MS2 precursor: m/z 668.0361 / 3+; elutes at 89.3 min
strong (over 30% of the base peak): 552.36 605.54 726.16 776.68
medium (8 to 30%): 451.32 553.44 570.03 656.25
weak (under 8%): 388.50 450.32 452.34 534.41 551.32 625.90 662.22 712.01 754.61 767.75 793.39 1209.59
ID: [+304.2071]-SWTAADMAAQITK[+304.2071]
Reliability: 0.90
Modifications: a TMTpro tag on the N-terminus and a TMTpro tag on K13
Chemical formula: C76[13C]14H146N18[15N]4O26S
Error: +0.7 ppm
Explained intensity: 88%
Measured neutral mass: 2001.086 Da
Stretches of unproven order: S1-A8, Q10-I11
Marked peaks:
mz,ion
451.32,y1
452.34,y1 M+1
552.36,y2
553.44,y2 M+1
570.03,b8++
605.54,b9++
726.16,b11++
776.68,b12++
1209.59,b9

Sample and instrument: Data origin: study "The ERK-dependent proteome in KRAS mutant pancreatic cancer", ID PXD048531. The material is from Homo sapiens. Recorded for this sample: material: cultured cells; health: pancreatic ductal adenocarcinoma (KRAS mutant); extract: total peptides (global proteome); multiplexed conditions: SCH772984 1 uM vs vehicle (DMSO), 1 h and 24 h; fraction: 15. Cleaved with trypsin. Instrument: Orbitrap Fusion Lumos (fragmentation by CID). The fragment scans are low resolution (about ±0.5 m/z).